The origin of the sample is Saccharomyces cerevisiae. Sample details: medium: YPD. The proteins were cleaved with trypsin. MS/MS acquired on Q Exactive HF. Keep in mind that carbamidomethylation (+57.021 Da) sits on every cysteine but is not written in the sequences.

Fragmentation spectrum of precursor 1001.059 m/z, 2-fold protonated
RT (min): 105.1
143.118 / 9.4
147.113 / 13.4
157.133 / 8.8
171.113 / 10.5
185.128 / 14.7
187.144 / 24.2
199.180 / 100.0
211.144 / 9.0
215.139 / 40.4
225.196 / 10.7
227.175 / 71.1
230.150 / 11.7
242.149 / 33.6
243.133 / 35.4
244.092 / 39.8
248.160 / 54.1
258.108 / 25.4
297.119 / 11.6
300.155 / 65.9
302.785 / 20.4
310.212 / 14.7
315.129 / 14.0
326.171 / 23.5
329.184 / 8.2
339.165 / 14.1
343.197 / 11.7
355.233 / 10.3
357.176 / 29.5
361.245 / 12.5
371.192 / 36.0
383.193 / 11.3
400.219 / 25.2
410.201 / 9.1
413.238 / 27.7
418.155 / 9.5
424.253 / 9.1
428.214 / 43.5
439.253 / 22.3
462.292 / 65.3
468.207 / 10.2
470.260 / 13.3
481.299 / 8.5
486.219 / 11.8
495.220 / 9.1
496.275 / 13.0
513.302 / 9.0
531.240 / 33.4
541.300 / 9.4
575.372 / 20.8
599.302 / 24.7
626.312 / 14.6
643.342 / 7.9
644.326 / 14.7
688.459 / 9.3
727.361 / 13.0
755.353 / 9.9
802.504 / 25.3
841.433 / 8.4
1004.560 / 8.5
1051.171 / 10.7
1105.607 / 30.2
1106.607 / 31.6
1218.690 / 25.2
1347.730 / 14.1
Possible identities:
#1 GIEQLESAIEKITEVITK (good)
Modified residues: none
Backbone bonds with an ion: 7 of 17
From protein: Eukaryotic translation initiation factor 2 subunit alpha (SUI2, P20459)
Position in protein: 240-257
Protein's organism: Saccharomyces cerevisiae
Observed mass: 2000.103 Da
Order not fixed by the main ion series: G1-I2, E6-V15
Assignments:
143.12  a2
147.11  y1
171.11  b2
230.15  y2-H2O
248.16  y2
300.16  b3
361.25  y3
400.22  a4
410.20  b4-H2O
428.21  b4
513.30  a5
541.30  b5